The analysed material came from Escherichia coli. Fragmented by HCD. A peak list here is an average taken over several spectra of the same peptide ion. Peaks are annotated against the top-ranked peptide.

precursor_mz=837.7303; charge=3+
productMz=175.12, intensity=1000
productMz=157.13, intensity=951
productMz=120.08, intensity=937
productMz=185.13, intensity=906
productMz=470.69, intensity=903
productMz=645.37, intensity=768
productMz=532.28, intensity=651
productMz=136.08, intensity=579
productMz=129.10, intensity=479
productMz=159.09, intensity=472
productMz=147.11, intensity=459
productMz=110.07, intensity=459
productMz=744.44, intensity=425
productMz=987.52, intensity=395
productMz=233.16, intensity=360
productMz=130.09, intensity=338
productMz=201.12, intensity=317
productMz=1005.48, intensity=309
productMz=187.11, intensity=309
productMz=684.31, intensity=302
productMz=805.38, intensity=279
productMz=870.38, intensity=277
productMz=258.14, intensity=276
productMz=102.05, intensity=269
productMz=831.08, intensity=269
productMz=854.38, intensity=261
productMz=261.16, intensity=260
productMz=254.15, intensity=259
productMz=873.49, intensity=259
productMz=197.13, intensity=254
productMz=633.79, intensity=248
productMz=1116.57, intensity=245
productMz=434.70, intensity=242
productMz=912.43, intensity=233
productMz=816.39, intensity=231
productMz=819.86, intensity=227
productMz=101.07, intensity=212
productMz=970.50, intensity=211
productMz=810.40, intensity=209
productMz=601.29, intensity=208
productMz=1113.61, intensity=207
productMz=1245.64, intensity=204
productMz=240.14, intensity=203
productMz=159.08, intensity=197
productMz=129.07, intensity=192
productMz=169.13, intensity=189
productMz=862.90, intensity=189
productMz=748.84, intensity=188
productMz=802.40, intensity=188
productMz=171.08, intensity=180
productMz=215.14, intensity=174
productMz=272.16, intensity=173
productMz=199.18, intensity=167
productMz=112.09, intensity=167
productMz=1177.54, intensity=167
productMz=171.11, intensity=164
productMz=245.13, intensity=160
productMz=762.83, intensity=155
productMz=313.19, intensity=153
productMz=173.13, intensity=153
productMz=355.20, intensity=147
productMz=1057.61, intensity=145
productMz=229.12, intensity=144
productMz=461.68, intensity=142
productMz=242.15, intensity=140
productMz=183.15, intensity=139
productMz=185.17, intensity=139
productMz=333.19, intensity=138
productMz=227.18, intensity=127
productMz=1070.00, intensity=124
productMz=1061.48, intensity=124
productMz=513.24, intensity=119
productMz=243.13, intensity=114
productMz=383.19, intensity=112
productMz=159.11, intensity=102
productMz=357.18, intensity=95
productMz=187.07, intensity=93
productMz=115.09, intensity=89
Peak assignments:
imm Q: 101.07
imm E: 102.05
imm R-17: 112.09
a2: 157.13
imm W: 159.09
y1: 175.12
b2: 185.13
y2-17: 245.13
b3-18: 254.15
b3: 272.16
int(IAQ): 313.19
y3: 333.19
b4-18: 355.20
y5: 532.28
y6: 645.37
y7: 744.44
y15-17^2+: 854.38
y15^2+: 862.90
y8: 873.49
y16^2+: 912.43
y9-17: 970.50
y9: 987.52
y17^2+: 1005.48
y18-17^2+: 1061.48
y18^2+: 1070.00
y10: 1116.57
Ranked matches: {"LASTEWVDIVNEENEVIAQASR and a potassium ion in place of a proton (+37.956 Da), position not fixed by the fragments": "high"}
Protein match: Uncharacterized Nudix hydrolase YfcD (yfcD, P65556); Taxon: Escherichia coli